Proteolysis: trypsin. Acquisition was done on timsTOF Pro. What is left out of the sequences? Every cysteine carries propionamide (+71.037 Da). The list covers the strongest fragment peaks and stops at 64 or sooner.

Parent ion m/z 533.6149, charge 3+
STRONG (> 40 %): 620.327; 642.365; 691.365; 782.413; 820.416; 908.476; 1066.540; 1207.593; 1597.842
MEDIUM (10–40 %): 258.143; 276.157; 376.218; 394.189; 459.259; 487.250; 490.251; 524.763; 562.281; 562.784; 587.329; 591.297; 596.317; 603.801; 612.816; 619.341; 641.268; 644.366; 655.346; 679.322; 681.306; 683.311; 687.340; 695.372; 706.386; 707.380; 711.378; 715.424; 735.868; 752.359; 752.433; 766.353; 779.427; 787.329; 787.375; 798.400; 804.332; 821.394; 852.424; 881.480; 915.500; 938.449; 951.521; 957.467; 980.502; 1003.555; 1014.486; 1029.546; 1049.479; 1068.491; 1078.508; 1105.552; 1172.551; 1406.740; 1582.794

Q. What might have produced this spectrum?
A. KPM(ox)VLGHEASGTVEK
Certainty: 0.99

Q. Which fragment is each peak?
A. 258.14 -> y2-H2O | 276.16 -> y2 | 490.25 -> b9++ | 524.76 -> b10-H2O++ | 562.28 -> b11++ | 603.80 -> b12-H2O++ | 612.82 -> b12++ | 620.33 -> y6 | 642.37 -> b6 | 655.35 -> y13-CH4SO++ | 687.34 -> y13++ | 691.37 -> y7 | 715.42 -> b7-CH4SO | 735.87 -> y14++ | 779.43 -> b7 | 820.42 -> y8 | 908.48 -> b8 | 957.47 -> y9 | 1014.49 -> y10 | 1066.54 -> b10 | 1105.55 -> b11-H2O | 1207.59 -> b12-NH3 | 1406.74 -> y14-CH4SO